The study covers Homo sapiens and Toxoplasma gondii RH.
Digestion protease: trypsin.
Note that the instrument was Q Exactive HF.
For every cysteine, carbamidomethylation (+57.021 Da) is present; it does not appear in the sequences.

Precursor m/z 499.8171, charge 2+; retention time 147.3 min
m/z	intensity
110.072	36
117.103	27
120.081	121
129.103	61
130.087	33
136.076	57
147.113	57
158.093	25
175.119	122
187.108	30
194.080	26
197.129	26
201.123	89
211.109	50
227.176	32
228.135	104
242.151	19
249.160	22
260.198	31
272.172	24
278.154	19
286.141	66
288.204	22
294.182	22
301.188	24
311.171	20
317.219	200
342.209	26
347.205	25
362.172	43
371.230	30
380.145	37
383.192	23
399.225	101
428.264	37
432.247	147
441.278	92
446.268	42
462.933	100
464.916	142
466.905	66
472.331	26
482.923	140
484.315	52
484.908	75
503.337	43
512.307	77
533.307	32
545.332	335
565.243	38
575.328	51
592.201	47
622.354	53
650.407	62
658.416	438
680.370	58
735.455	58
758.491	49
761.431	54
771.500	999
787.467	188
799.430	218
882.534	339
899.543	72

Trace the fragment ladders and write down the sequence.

The 2+ precursor ion, m/z 499.8171, has neutral mass 997.620 Da.

y series | from C-terminus | start H2O + H+ (19.018):
y1 147.113: +128.095 = K
y2 260.198: +113.085 = L/I
y3 317.219: +57.021 = G
y4 432.247: +115.028 = D
y5 545.332: +113.085 = L/I
y6 658.416: +113.084 = L/I
y7 771.500: +113.084 = L/I
Intact peptide (MH+) less the final y ion: 227.13 = a gap that fits A + R, or L/I + N, or Q + V (order open)

Sequence with mass gaps: [227.13]LLLDGLK. Each L may be isoleucine.

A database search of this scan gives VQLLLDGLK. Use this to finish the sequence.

227.13 Da is VQ, whose residues add up to 227.127.
Peptide mass: 997.617 Da (calculated).

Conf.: 99%
Fragment matches: y(1)-H2O at 129.10 | y(1)-NH3 at 130.09 | y(1) at 147.11 | b(2)-NH3 at 211.11 | int. LL at 227.18 | b(2) at 228.14 | int. QL at 242.15 | y(2) at 260.20 | int. LDG at 286.14 | y(3) at 317.22 | int. LLDG at 399.23 | y(4) at 432.25 | y(8)-H2O²⁺ at 441.28 | y(5) at 545.33 | y(6) at 658.42 | y(7) at 771.50 | y(8)-NH3 at 882.53